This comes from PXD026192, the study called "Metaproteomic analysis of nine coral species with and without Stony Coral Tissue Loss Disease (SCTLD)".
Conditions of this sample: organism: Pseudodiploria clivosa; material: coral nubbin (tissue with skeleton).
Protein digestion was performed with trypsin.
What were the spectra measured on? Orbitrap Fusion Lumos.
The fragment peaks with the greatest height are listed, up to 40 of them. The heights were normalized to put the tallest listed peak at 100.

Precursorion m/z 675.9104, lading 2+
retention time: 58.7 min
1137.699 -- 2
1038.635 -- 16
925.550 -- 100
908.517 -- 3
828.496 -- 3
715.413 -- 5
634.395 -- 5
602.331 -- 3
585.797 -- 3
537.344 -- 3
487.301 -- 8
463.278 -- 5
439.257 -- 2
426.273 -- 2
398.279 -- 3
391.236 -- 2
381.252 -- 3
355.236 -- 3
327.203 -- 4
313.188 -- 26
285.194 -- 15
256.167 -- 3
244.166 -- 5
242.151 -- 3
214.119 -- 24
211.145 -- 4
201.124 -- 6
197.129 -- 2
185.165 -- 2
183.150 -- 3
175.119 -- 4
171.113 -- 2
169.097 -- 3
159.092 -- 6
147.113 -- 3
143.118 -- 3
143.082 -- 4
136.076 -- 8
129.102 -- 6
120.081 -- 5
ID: AAAVIPILDLAQR
Confidence: 99%
PTMs: none
Monoisotopic mass: 1349.8031 Da
Precursor error: +2.3 ppm
Share of listed intensity explained: 79%
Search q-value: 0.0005
Measured neutral mass: 1349.806 Da
Identified fragments: [(175.119, "y1"), (487.301, "y4"), (602.331, "y5"), (715.413, "y6"), (828.496, "y7"), (925.550, "y8"), (463.278, "y8++"), (1038.635, "y9"), (1137.699, "y10"), (143.082, "b2"), (214.119, "b3"), (313.188, "b4"), (426.273, "b5"), (908.517, "y8-NH3"), (285.194, "a4"), (398.279, "a5"), (143.118, "internal AV-CO"), (171.113, "internal AV"), (183.150, "internal IP-CO"), (211.145, "internal IP"), (242.151, "internal AAV"), (355.236, "internal AAVI"), (381.252, "internal AVIP"), (439.257, "internal PILD")]